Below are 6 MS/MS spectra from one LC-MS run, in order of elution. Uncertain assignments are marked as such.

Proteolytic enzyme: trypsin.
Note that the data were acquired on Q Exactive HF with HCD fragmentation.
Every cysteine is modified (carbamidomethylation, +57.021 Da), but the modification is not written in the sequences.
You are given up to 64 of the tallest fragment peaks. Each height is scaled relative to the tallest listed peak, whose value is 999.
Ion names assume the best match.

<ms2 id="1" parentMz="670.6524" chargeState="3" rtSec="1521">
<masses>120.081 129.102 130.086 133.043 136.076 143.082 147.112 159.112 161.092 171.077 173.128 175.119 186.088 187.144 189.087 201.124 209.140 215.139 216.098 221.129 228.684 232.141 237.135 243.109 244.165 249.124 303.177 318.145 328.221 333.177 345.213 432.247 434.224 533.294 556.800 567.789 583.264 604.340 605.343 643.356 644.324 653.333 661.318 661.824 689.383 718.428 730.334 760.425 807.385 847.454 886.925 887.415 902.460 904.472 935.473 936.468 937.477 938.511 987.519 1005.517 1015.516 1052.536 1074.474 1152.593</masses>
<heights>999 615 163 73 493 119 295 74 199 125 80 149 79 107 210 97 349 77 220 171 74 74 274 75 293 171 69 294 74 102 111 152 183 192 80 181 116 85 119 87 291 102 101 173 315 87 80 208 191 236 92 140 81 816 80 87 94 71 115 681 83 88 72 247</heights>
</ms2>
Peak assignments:
147.112 → y1
345.213 → y3
432.247 → y4
644.324 → y6
807.385 → y7
935.473 → y8
886.925 → y15^2
237.135 → b2
583.264 → b5
730.334 → b6
1074.474 → b9
129.102 → y1-H2O
130.086 → y1-NH3
209.140 → a2
120.081 → imm(F)
133.043 → imm(C(cam))
136.076 → imm(Y)
936.468 → y8 iso1
937.477 → y8 iso2
Peptide matches:
1. HVSVCFESQKYPDSPTK picked at isotope +1, probability 99%

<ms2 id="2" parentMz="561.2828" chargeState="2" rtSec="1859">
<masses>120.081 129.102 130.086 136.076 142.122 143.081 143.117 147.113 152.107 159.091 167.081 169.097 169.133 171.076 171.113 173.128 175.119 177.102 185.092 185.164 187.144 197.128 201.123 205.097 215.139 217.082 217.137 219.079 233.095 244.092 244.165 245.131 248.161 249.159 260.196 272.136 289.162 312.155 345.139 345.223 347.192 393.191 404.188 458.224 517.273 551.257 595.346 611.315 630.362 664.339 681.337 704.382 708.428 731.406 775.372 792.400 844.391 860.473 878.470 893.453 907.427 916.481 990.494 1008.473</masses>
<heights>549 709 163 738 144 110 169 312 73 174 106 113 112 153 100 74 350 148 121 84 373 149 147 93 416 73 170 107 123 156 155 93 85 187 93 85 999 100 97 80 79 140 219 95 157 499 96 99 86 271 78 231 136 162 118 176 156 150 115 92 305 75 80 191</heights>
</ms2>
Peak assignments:
175.119 → y1
289.162 → y2
404.188 → y3
551.257 → y4
664.339 → y5
792.400 → y6
907.427 → y7
1008.473 → y8
215.139 → b2
458.224 → b4
272.136 → y2-NH3
775.372 → y6-NH3
197.128 → b2-H2O
312.155 → b3-H2O
187.144 → a2
217.082 → internal TD
244.092 → internal DQ
345.139 → internal TDQ
120.081 → imm(F)
Peptide matches:
1. LTDQIFN[Deamidated]NR, probability 98%

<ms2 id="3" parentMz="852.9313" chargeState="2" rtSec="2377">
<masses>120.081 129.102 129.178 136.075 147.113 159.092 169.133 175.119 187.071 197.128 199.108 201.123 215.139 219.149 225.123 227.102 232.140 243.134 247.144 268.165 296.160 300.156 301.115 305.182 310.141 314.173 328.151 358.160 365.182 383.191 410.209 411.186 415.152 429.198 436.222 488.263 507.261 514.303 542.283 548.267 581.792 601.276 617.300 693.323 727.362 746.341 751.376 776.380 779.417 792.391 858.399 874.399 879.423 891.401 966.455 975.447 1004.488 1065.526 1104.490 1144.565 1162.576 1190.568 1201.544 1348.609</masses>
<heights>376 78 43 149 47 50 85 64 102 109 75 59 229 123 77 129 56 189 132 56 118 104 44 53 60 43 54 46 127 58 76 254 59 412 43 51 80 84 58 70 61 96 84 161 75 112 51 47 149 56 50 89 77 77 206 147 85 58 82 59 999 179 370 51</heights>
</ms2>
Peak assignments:
147.113 → y1
305.182 → y3
436.222 → y4
507.261 → y5
693.323 → y7
792.391 → y8
879.423 → y9
966.455 → y10
1065.526 → y11
1162.576 → y12
581.792 → y12^2
243.134 → b2
314.173 → b3
429.198 → b4
542.283 → b5
129.102 → y1-H2O
1144.565 → y12-H2O
225.123 → b2-H2O
296.160 → b3-H2O
411.186 → b4-H2O
215.139 → a2
169.133 → internal PV-CO
187.071 → internal AD
197.128 → internal PV
300.156 → internal LAD
Peptide matches:
1. ELADIPVSSVGEAMTGK picked at isotope +1, probability 99%

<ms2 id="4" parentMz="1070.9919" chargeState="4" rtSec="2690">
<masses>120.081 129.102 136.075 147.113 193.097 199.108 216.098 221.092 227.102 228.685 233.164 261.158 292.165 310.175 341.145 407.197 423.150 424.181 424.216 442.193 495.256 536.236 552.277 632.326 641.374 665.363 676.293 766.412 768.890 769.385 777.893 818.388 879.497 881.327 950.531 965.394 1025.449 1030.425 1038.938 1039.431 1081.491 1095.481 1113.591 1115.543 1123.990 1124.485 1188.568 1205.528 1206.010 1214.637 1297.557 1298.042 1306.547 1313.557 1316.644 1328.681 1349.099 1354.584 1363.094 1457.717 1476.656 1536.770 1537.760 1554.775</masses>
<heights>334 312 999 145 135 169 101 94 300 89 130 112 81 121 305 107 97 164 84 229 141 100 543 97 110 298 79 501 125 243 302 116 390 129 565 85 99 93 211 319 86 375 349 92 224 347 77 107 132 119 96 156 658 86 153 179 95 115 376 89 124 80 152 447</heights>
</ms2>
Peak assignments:
147.113 → y1
310.175 → y2
424.216 → y3
495.256 → y4
552.277 → y5
665.363 → y6
766.412 → y7
879.497 → y8
950.531 → y9
1113.591 → y10
1214.637 → y11
1328.681 → y12
1457.717 → y13
1554.775 → y14
777.893 → y14^2
292.165 → b2
407.197 → b3
1313.557 → b11
965.394 → b16^2
1038.938 → b17^2
1095.481 → b18^2
1123.990 → b19^2
1205.528 → b20^2
1306.547 → b22^2
1363.094 → b23^2
129.102 → y1-H2O
1536.770 → y14-H2O
1537.760 → y14-NH3
768.890 → y14-H2O^2
769.385 → y14-NH3^2
1030.425 → b17-NH3^2
1297.557 → b22-H2O^2
1298.042 → b22-NH3^2
1354.584 → b23-NH3^2
193.097 → internal GY-CO
199.108 → internal PE-CO
216.098 → internal NT
221.092 → internal GY
227.102 → internal PE
233.164 → internal FI-CO
261.158 → internal FI
341.145 → internal PEN
423.150 → internal GYSD
442.193 → internal PENT
676.293 → internal PENTYA
120.081 → imm(F)
136.075 → imm(Y)
1039.431 → b17^2 iso1
1124.485 → b19^2 iso1
Peptide matches:
1. YKDMNNDGFIDDRDETFIGYSDIPENTYALTLGANYK picked at isotope +2, probability 99%

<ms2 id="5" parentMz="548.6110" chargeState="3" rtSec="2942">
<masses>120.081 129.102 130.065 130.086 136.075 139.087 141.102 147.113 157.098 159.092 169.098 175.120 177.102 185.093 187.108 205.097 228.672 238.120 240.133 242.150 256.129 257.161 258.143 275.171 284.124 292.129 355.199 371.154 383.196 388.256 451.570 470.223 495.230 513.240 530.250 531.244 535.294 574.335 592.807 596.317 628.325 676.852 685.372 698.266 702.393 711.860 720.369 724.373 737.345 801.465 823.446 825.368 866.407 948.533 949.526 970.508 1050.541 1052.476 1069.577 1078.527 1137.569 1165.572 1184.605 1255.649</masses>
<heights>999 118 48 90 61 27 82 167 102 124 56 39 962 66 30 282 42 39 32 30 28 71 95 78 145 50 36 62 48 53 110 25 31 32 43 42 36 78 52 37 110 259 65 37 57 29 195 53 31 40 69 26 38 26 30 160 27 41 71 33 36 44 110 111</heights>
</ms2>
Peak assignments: none made
Peptide matches: unknown

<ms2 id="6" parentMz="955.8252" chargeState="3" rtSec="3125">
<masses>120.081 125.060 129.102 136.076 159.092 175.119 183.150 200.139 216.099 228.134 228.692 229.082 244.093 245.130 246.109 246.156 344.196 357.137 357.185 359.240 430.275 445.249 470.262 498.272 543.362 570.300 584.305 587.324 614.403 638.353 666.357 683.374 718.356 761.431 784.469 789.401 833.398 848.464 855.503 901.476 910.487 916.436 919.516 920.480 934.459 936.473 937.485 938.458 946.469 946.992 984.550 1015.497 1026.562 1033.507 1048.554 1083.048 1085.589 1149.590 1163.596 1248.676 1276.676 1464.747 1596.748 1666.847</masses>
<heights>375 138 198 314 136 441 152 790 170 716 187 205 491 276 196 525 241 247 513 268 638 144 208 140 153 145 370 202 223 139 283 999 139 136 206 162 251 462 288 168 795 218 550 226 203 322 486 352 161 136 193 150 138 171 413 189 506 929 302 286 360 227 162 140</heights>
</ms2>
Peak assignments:
175.119 → y1
246.156 → y2
359.240 → y3
430.275 → y4
543.362 → y5
614.403 → y6
761.431 → y7
848.464 → y8
919.516 → y9
1048.554 → y10
1149.590 → y11
1248.676 → y12
1464.747 → y14
1666.847 → y16
228.134 → b2
470.262 → b4
584.305 → b5
683.374 → b6
1026.562 → b9
784.469 → y8-CH4SO
855.503 → y9-CH4SO
901.476 → y9-H2O
984.550 → y10-CH4SO
1085.589 → y11-CH4SO
789.401 → y15-H2O^2
1083.048 → y21-NH3^2
666.357 → b6-NH3
200.139 → a2
245.130 → internal PF
344.196 → internal VPF
587.324 → internal PFVTAA
120.081 → imm(F)
Peptide matches:
1. NIELNVPFVTAAMDTVTEASM[Oxidation]AIAIAR picked at isotope +1, probability 99%